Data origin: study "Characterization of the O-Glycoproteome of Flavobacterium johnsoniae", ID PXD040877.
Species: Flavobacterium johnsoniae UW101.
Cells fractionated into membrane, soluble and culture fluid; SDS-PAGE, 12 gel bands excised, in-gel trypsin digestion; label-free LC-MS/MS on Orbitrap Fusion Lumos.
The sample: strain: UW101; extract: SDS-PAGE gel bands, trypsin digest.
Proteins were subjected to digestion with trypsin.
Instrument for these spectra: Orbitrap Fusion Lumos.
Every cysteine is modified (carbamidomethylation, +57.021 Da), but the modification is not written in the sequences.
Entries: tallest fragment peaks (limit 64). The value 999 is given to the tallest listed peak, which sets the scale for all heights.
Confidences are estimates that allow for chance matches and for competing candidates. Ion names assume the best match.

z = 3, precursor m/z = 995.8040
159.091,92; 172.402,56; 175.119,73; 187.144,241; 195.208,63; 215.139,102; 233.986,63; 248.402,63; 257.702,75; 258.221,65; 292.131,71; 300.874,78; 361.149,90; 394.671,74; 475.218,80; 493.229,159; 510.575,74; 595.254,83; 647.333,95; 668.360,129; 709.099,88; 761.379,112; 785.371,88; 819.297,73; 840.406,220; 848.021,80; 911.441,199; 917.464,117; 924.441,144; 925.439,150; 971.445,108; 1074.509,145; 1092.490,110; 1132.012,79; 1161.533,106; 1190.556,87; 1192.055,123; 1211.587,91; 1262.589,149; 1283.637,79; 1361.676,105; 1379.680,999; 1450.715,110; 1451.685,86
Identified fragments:
mz,ion
175.12,y1
668.36,y5
840.41,y7
911.44,y8
1074.51,y9
1161.53,y10
1262.59,y11
1092.49,y18++
1190.56,y20++
215.14,b2
493.23,b4
475.22,b4-H2O
187.14,a2
159.09,imm W
ID: TLYDIPVKDTEDWFTSYAGDNNHKR (0.90)
Modified residues: none; Formula: C133H193N35O44; Precursor error: -1.3 ppm
Further peaks fit a co-eluting peptide: SGFSYAPASTVYNAIDSNK, 2+, precursor 996.47. Ions: b3 292.13, y6 647.33, y7 761.38, y8 924.44, y11 1211.59, y13 1379.68, y14 1450.72